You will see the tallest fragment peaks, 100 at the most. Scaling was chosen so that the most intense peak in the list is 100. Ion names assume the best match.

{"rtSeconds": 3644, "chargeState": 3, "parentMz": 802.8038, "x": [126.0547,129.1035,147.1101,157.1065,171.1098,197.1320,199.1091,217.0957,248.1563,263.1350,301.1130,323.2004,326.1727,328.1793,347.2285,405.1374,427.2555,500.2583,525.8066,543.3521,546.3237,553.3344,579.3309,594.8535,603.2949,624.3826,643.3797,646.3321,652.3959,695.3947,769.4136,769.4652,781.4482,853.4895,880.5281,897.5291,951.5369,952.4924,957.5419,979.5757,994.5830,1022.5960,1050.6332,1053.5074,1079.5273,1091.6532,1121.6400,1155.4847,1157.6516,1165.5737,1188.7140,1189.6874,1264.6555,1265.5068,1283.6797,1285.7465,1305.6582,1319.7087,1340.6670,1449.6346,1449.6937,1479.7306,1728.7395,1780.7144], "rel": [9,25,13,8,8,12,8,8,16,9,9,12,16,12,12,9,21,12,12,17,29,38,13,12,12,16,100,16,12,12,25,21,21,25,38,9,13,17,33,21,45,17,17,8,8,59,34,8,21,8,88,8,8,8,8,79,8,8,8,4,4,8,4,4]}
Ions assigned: {"147.1101": "y1", "248.1563": "y2", "347.2285": "y3", "543.3521": "y5", "897.5291": "y8", "994.5830": "y9", "1091.6532": "y10", "546.3237": "y10²⁺", "1188.7140": "y11", "594.8535": "y11²⁺", "1285.7465": "y12", "643.3797": "y12²⁺", "326.1727": "b3", "553.3344": "b5", "652.3959": "b6", "781.4482": "b7", "880.5281": "b8", "979.5757": "b9", "1050.6332": "b10", "525.8066": "b10²⁺", "1121.6400": "b11", "129.1035": "y1-H2O", "427.2555": "VVEV internal"}
Best match: [-17.0265]-QTIKVVEVVAAPPPPKPEPVVTK
Confidence in the match: 0.99
Lower-ranked matches: none close
PTMs: cyclisation to pyroglutamate on the N-terminus; Formula: C113H188N26O31; Error: -1.6 ppm; Cleavages seen: 16 of 22; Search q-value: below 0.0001; Organism: Cyprinus carpio

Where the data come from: This sample is of Cyprinus carpio origin. Sample conditions: material: skin mucus; treatment: non-exposed control; group: non-exposed control. The digesting enzyme was trypsin. Analysis was carried out on TripleTOF 5600.